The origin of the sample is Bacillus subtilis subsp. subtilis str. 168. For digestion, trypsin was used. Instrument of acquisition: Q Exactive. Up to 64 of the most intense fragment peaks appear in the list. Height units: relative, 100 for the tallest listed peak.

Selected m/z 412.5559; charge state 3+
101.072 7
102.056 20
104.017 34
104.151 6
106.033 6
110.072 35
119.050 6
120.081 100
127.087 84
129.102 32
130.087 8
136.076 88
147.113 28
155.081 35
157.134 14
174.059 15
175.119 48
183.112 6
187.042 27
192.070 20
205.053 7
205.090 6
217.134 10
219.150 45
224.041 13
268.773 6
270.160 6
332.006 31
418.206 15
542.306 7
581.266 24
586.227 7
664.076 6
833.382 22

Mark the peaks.
- y1, 175.12
- y3, 418.21
- y4, 581.27
- b4, 542.31
- Imm-Q, 101.07
- Imm-Y, 136.08

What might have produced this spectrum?
KNIWIYQDR - confident

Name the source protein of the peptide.
Putative adenine deaminase YerA (yerA, O34909), residues 46 to 54.